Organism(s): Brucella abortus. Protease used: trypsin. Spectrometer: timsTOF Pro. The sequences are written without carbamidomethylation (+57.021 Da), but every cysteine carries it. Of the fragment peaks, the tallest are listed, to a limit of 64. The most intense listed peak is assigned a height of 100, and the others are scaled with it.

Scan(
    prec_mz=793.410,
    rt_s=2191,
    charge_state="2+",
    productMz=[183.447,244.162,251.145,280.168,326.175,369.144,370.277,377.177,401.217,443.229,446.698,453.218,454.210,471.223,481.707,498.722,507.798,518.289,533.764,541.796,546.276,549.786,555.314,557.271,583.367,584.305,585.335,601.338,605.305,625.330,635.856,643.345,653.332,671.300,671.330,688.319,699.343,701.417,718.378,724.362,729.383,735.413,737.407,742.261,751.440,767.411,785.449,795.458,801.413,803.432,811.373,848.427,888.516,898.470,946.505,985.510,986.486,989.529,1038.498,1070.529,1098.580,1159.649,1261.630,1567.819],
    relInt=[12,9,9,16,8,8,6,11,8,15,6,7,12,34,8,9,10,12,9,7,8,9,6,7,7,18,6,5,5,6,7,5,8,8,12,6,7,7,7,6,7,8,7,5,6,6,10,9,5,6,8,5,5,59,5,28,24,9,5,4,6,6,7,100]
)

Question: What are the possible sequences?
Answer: QPVYLSPLGPETER
Confidence: probable

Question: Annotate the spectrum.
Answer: 898.470 y8; 471.223 b4-NH3; 985.510 y9; 584.305 b5-NH3; 671.330 b6-NH3; 549.786 y10^2+; 671.300 y6-NH3; 1261.630 y11; 729.383 y13^2+; 688.319 y6; 1098.580 y10; 767.411 b7-H2O; 601.338 b5; 801.413 y7